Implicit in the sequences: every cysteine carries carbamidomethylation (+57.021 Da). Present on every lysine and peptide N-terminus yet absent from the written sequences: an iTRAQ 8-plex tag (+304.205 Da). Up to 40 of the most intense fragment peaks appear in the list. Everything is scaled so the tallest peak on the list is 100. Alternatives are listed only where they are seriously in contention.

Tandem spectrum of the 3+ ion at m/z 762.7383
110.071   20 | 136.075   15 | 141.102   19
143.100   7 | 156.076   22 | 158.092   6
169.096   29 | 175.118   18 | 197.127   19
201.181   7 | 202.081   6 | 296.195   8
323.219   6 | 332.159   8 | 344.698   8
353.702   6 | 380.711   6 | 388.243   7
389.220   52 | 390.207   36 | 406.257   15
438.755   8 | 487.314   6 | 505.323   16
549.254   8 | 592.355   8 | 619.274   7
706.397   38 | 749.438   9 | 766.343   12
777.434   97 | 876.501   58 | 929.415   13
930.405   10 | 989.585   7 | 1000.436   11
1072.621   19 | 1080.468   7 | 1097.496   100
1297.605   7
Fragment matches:
y1 +R	175.118
y3 +SQ	390.207
y5 +ND	619.274
y6 +F	766.343
y7 +Y	929.415
y8 +A	1000.436
y9 +P	1097.496
y9 2+	549.254
y11 +TV	1297.605
b1 +T	406.257
b2 +V	505.323
b3 +S	592.355
b4 +N	706.397
b5 +A	777.434
b6 +V	876.501
b7 +I	989.585
y1-NH3	158.092
y9-NH3	1080.468
b2-H2O	487.314
b8-H2O	1072.621
a5	749.438
int(PA-CO)	141.102
int(PA)	169.096
int(VP)	197.127
int(SN)	202.081
int(PAY)	332.159
immonium Y	136.075
Best match: TVSNAVITVPAYFNDSQR (confidence 99%)
Mods: only the fixed ones | Calculated mass: 2285.1959 Da | Intensity explained: 78% | Cleavages seen: 14 of 17 | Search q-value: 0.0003 | Measured neutral mass: 2285.193 Da | Residues the ladder does not order: T8-V9, N14-D15, S16-Q17

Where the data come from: Digestion enzyme: trypsin. Spectrometer: Q Exactive.